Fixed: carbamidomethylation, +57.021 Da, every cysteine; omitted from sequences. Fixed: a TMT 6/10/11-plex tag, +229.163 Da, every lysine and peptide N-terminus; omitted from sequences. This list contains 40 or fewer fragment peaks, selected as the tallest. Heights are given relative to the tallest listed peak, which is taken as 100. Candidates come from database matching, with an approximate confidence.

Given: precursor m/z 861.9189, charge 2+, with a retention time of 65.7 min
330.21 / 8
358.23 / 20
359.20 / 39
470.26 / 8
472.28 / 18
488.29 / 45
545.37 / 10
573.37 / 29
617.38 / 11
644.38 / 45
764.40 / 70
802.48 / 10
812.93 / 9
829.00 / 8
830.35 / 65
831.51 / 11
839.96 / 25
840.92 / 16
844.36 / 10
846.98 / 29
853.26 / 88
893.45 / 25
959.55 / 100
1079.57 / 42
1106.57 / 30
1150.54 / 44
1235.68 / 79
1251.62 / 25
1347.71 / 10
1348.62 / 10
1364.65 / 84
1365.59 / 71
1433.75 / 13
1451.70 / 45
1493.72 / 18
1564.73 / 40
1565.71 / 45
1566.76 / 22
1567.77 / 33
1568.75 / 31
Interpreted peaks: 359.20 y3 +SPR; 488.29 y4 +E; 617.38 y5 +E; 764.40 y6 +F; 893.45 y7 +E; 1079.57 y8 +W; 1150.54 y9 +A; 1251.62 y10 +T; 358.23 b1 +Q; 472.28 b2 +N; 573.37 b3 +T; 644.38 b4 +A; 830.35 b5 +W; 959.55 b6 +E; 1106.57 b7 +F; 1235.68 b8 +E; 1364.65 b9 +E; 1451.70 b10 +S; 470.26 y4-H2O; 1433.75 b10-H2O; 330.21 a1; 545.37 a3; 802.48 a5; 1347.71 b9-NH3 or y11-H2O; 853.26 precursor-H2O++; 831.51 b5 isotope
Sequences that fit:
1) QNTAWEFEESPR (confidence 0.99)
Elemental formula: C73[13C]4H112N19[15N]O25; Intensity explained: 73%; Taxon: Homo sapiens; Order taken from the database: P11-R12

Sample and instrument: The material is from Homo sapiens. Conditions of this sample: run type: fraction series; strain: Jurkat; material: cells; health: T-cell acute lymphoblastic leukemia cell line; time: 4 hours; tmt channels: vehicle (DMSO) x3, ALV1 1 µM, ALV2 1 µM; fraction: 8. The proteins were cleaved with trypsin. MS/MS on Orbitrap Fusion Lumos, fragmentation by CID. Low-resolution MS/MS; allow 0.5 m/z on fragment masses.